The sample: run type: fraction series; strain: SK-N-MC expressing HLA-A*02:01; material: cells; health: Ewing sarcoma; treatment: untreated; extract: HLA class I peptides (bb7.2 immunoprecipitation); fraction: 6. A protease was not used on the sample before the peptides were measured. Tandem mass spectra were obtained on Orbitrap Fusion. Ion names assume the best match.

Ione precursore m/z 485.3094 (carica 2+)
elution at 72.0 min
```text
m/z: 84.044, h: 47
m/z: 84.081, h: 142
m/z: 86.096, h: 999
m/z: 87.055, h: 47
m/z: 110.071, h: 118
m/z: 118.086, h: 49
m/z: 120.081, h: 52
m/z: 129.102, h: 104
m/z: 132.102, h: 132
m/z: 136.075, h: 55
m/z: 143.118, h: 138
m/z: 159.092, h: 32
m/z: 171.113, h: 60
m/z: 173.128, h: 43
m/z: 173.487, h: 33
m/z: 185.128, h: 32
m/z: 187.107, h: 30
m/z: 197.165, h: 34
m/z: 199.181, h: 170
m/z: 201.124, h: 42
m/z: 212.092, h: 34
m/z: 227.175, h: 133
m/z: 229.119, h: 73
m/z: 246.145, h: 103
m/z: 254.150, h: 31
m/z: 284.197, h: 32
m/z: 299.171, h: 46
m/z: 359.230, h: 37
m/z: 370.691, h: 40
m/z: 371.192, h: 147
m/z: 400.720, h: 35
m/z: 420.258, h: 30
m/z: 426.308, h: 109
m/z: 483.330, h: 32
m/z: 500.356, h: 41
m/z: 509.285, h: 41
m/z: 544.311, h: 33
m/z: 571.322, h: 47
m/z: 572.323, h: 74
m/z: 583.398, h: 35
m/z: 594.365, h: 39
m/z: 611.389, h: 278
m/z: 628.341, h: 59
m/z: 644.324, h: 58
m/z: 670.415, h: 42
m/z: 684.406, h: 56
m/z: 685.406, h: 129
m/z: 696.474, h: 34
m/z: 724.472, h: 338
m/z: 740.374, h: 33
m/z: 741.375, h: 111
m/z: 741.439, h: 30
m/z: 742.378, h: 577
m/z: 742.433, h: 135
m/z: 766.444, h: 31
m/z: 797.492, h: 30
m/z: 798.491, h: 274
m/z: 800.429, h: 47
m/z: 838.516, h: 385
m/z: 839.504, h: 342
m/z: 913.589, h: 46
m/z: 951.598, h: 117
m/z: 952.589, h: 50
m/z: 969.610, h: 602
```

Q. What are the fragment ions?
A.
y1	132.102
y2	246.145
y3	359.230
y5	544.311
b4	426.308
b5	483.330
b6	611.389
b7	724.472
b8	838.516
y2-NH3	229.119
b6-NH3	594.365
a6	583.398
a7	696.474
p	969.610
internal-LGQ	299.171
immonium Q-NH3	84.044
immonium K-NH3	84.081
immonium L/I	86.096
immonium N	87.055

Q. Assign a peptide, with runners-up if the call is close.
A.
1) KLALGQINI	high

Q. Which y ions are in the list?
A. y1, y2, y3 and y5.

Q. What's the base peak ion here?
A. The peak at m/z 86.096 is assigned to immonium L/I, which represents the immonium ion of leucine or isoleucine.

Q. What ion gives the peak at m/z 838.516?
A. The peak at m/z 838.516 comes from b8, that is, the first 8 residues (KLALGQIN), charge 1+.